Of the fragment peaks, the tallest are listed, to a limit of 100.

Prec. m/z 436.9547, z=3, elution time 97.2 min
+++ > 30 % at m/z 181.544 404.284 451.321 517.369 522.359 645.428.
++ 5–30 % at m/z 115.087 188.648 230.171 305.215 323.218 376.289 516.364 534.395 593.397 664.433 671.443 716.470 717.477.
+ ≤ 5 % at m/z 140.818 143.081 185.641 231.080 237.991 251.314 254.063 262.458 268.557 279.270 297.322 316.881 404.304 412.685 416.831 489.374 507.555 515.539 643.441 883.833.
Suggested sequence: (tmtpro)-VLQAAAK(tmtpro) - 0.99
Theoretical neutral mass: 1307.8422 Da
Precursor error: +0.0 ppm
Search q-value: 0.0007
Protein match: V-type proton ATPase 116 kDa subunit a 1 (Atp6v0a1, Q9Z1G4)
Protein positions: 289-295
Species: Mus musculus
Residues the ladder does not order: none
Annotated peaks: 404.28 b1, 517.37 b2, 451.32 y1, 645.43 b3, 522.36 y2, 376.29 a1, 305.22 whole tag, 593.40 y3, 115.09 internal-AA-CO, 664.43 y4, 716.47 b4, 489.37 a2, 143.08 internal-AA

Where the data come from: The analysed material came from Mus musculus. Sample conditions: strain: Ts65Dn x B6C3F1 offspring; material: cerebral cortex synaptic fraction; extract: Triton-insoluble synaptic fraction. Cleaved with trypsin. Instrument for these spectra: Orbitrap Fusion.